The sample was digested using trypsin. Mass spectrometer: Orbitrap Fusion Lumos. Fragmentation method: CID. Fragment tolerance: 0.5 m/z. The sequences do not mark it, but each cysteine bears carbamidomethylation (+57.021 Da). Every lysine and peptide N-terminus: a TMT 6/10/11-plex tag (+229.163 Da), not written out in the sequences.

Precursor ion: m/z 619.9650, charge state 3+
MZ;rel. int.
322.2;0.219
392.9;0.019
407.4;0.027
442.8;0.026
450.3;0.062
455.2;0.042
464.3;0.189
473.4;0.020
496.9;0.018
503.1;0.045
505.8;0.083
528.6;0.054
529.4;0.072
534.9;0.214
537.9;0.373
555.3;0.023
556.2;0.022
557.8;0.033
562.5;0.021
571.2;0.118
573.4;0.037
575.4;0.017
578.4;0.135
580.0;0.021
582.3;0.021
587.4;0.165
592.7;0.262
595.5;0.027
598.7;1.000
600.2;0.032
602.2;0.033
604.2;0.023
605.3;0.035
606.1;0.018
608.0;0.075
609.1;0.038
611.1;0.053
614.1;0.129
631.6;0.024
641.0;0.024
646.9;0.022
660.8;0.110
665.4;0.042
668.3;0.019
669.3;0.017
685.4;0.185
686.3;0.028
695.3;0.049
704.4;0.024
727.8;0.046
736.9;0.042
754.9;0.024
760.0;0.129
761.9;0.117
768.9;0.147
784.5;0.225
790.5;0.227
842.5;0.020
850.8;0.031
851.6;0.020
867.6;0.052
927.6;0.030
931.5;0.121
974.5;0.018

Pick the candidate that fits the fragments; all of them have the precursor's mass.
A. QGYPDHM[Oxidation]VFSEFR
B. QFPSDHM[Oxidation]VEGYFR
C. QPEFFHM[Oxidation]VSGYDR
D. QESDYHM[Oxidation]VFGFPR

Answer: A
b and y ions that find a matching peak: 18 for A, 5 for B, 4 for C and 2 for D.

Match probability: 99%
Assignments: 322.2 y2, 464.3 b6(2+), 534.9 y8(2+), 537.9 b7(2+), 578.4 b3, 587.4 b8(2+), 592.7 y9(2+), 614.1 prec-18(3+), 641.0 y10(2+), 660.8 b9(2+), 685.4 y5, 686.3 y5 M+1, 704.4 b10(2+), 760.0 b11-18(2+), 768.9 b11(2+), 784.5 y6, 790.5 b5, 927.6 b6, 931.5 y7